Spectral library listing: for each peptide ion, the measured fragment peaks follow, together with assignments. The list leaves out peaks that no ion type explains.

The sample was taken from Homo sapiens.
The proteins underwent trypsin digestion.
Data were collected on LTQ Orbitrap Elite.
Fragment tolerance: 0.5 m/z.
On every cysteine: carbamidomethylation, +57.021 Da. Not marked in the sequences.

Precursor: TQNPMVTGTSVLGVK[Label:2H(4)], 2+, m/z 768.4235
m/z 307.28 int 329 annotation y3; m/z 344.07 int 1368 annotation b3; m/z 403.24 int 466 annotation y4-NH3
m/z 420.29 int 666 annotation y4; m/z 441.27 int 432 annotation b4; m/z 539.37 int 1066 annotation y11-H2O²⁺
m/z 555.13 int 1156 annotation b5-NH3; m/z 606.45 int 2003 annotation y6; m/z 653.37 int 1712 annotation b6-H2O
m/z 654.05 int 9204 annotation y13²⁺; m/z 671.29 int 2479 annotation b6; m/z 759.08 int 6724 annotation p-H2O²⁺
m/z 865.59 int 7066 annotation y9; m/z 866.70 int 1951 annotation y9 13C; m/z 964.78 int 2480 annotation y10
m/z 1192.72 int 10000 annotation y12; m/z 1193.77 int 3800 annotation y12 13C; m/z 1229.62 int 1534 annotation b12
m/z 1230.65 int 708 annotation b12 13C; m/z 1306.73 int 4850 annotation y13; m/z 1307.75 int 2547 annotation y13 13C
m/z 1367.69 int 450 annotation b14-H2O; m/z 1385.77 int 1284 annotation b14; m/z 1386.85 int 724 annotation b14 13C
How sure: 0.99

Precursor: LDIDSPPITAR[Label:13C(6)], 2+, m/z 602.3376
m/z 228.99 int 879 annotation b2; m/z 252.12 int 351 annotation y2; m/z 342.18 int 1038 annotation b3
m/z 353.18 int 781 annotation y3; m/z 439.13 int 447 annotation b4-H2O; m/z 457.19 int 1615 annotation b4
m/z 479.29 int 1981 annotation y9-H2O²⁺; m/z 544.27 int 2590 annotation b5; m/z 593.32 int 10000 annotation p-H2O²⁺
m/z 660.45 int 6567 annotation y6; m/z 661.41 int 1451 annotation y6 13C; m/z 747.46 int 3413 annotation y7
m/z 748.40 int 1499 annotation y7 13C; m/z 851.45 int 637 annotation b8; m/z 862.51 int 2952 annotation y8
m/z 863.69 int 1285 annotation y8 13C; m/z 957.61 int 249 annotation y9-H2O; m/z 958.63 int 267 annotation y9-NH3
m/z 975.56 int 853 annotation y9; m/z 976.60 int 615 annotation y9 13C
How sure: 0.99